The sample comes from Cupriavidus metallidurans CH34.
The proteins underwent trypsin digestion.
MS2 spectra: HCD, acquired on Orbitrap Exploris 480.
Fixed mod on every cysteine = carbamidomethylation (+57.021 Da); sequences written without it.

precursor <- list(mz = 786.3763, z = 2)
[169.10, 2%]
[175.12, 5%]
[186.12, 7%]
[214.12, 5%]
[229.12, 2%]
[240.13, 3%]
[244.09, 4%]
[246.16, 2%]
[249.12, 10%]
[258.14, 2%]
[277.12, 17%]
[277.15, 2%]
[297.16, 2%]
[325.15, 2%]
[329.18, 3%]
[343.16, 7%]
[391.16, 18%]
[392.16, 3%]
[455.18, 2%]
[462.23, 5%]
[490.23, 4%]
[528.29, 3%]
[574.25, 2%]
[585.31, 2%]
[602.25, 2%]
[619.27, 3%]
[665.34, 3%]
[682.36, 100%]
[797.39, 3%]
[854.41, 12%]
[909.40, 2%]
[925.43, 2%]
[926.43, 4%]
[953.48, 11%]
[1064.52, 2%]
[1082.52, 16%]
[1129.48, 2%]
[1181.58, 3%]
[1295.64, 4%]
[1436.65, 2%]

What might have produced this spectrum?
  FENVEVGDPGPGQAR: confident, 99%

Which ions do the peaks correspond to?
y7	682.36
b3	391.16
b2	277.12
y11	1082.52
y9	854.41
y10	953.48
a2	249.12
internal-ENV	343.16
internal-NV-CO	186.12
internal-NV	214.12
a4	462.23
y1	175.12
b4	490.23
y13	1295.64
internal-EN	244.09
y8	797.39
b5	619.27
y7-NH3	665.34
y12	1181.58
y5	528.29
internal-VE	229.12
internal-ENV-H2O	325.15
y2	246.16
y11-H2O	1064.52
y6	585.31

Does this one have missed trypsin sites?
No missed sites.